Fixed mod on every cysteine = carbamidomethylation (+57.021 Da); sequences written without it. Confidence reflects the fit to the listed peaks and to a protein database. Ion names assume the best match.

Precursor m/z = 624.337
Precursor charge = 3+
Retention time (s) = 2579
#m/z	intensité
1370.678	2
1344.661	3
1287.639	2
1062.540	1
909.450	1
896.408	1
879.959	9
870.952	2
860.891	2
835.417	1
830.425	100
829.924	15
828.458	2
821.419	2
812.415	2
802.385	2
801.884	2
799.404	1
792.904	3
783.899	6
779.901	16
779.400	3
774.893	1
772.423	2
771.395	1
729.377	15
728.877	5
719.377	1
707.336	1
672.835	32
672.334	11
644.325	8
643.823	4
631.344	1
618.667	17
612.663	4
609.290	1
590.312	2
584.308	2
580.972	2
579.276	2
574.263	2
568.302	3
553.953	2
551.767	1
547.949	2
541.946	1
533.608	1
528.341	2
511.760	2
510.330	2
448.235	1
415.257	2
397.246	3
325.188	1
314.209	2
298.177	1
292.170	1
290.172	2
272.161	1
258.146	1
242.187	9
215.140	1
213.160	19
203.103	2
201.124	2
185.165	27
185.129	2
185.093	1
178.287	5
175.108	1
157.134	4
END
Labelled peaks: [(185.165, "a_2"), (213.160, "b_2"), (272.161, "y_2-H2O"), (290.172, "y_2"), (314.209, "b_3"), (397.246, "b_4-H2O"), (415.257, "b_4"), (510.330, "b_5-H2O"), (528.341, "b_5"), (631.344, "y_5"), (643.823, "y_11++"), (672.334, "y_12++"), (728.877, "y_13++"), (779.400, "y_14++"), (821.419, "y_15-NH3++"), (829.924, "y_15++"), (870.952, "y_16-NH3++")]
Peptide matches:
- IVTTLGPATDRDNNLE(me)K	40%
Precursor neutral mass: 1869.989 Da

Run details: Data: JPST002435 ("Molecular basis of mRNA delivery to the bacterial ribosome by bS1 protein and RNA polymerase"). The sample comes from Escherichia coli. Sample conditions: fraction: peptide SEC fraction 9. The digestion used trypsin. Instrument used: Orbitrap Fusion Lumos. Fragmentation used: HCD.